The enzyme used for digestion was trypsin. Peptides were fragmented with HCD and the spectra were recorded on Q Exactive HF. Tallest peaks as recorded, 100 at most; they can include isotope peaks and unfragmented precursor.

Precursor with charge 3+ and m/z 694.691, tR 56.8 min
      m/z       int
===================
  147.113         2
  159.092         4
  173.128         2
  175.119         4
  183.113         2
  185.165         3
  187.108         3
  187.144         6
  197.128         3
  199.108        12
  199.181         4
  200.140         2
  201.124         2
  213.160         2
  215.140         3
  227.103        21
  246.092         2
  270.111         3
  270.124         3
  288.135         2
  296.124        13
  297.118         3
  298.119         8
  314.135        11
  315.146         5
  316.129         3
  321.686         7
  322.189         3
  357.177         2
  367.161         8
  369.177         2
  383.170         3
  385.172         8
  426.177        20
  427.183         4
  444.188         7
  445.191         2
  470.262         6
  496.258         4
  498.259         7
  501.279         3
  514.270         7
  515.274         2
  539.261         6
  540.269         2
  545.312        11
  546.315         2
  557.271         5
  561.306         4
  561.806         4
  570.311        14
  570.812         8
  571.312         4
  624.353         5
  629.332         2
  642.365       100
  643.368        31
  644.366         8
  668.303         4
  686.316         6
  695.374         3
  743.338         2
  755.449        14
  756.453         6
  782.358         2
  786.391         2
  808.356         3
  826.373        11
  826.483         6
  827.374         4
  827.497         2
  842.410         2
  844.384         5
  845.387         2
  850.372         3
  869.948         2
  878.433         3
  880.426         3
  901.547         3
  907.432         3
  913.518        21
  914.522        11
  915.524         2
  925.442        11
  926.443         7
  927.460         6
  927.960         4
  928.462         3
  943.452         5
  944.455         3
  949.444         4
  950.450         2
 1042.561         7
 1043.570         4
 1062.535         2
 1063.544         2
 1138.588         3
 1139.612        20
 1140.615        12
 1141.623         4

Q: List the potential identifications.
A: EWQLEGTVPESALPPGMLK, 99%

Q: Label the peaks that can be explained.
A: 147.113 y1, 159.092 immonium W, 173.128 int. TV-28, 183.113 int. TV-18, 197.128 int. VP, 199.108 int. PE-28, 201.124 int. TV, 227.103 int. PE, 288.135 a2, 296.124 int. PES-18, 298.119 b2-18, 314.135 int. PES, 315.146 int. WQ, 316.129 b2, 321.686 y6^2, 322.189 y6^2 M+1, 385.172 int. PESA, 426.177 b3-18, 427.183 b3-18 M+1, 444.188 b3, 445.191 b3 M+1, 496.258 int. PPGML, 498.259 int. PESAL, 539.261 b4-18, 540.269 b4-18 M+1, 545.312 y5, 546.315 y5 M+1, 557.271 b4, 561.306 y11-18^2, 561.806 y11-18^2 M+1, 570.311 y11^2, 570.812 y11^2 M+1, 571.312 y11^2 M+2, 642.365 y6, 643.368 y6 M+1, 644.366 y6 M+2, 668.303 b5-18, 686.316 b5, 743.338 b6, 755.449 y7, 756.453 y7 M+1, 826.373 b7-18, 826.483 y8, 827.374 b7-18 M+1, 844.384 b7, 845.387 b7 M+1, 913.518 y9, 914.522 y9 M+1, 915.524 y9 M+2, 925.442 b8-18, 926.443 b8-18 M+1, 943.452 b8, 944.455 b8 M+1, 1042.561 y10, 1043.570 y10 M+1, 1139.612 y11, 1140.615 y11 M+1, 1141.623 y11 M+2